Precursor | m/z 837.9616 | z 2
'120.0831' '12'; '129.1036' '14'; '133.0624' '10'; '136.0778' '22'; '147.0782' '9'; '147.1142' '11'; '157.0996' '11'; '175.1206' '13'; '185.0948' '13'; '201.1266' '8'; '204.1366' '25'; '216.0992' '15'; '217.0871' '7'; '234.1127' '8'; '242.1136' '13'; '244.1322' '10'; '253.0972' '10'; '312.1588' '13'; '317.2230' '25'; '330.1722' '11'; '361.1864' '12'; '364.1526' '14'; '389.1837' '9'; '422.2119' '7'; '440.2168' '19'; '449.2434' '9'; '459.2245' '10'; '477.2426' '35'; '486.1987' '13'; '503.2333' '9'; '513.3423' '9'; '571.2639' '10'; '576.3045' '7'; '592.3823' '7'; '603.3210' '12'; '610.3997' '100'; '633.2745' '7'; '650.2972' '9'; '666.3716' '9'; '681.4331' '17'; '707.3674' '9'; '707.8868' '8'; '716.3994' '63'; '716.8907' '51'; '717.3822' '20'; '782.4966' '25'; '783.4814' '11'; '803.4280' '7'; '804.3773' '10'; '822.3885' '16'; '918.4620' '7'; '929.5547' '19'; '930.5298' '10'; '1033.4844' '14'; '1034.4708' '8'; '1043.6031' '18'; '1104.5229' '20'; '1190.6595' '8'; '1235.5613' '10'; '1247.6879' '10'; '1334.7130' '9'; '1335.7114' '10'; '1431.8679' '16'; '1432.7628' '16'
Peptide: SGVPSGFNFTAPPVLGK
Reliability: 99%
PTMs: none; Elemental formula: C78H119N19O22; Precursor mass error: +18.5 ppm; Intensity explained: 44%; Cleavages seen: 13 of 16; Protein match: Nuclear pore complex protein Nup214 (NUP214, P35658); Residues: 1366-1382; Organism: Homo sapiens; Order taken from the database: S1-V3, P13-V14
Annotated peaks: imm. F (120.0831) | y(1)-H2O+ (129.1036) | y(1)+ (147.1142) | y(2)+ (204.1366) | internal PSG (242.1136) | b(3)+ (244.1322) | y(3)+ (317.2230) | internal PSGF (389.1837) | internal PSGFN (503.2333) | y(5)+ (513.3423) | y(6)+ (610.3997) | internal PSGFNF (650.2972) | y(7)+ (681.4331) | y(14)-NH3++ (707.8868) | y(14)++ (716.3994) | y(8)+ (782.4966) | y(9)+ (929.5547) | y(10)+ (1043.6031) | y(11)+ (1190.6595) | y(12)+ (1247.6879) | y(13)+ (1334.7130) | y(13)+ isotope (1335.7114)

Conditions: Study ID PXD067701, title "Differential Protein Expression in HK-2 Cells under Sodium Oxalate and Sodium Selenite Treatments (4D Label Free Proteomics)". The sample material stems from Homo sapiens. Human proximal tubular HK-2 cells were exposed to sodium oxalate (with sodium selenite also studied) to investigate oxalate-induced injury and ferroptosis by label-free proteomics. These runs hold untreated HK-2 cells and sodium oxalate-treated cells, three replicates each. Experimental condition: strain: HK-2; material: cells. Peptides were produced with trypsin as the protease. Peptides were fragmented with HCD and the spectra were recorded on Q Exactive.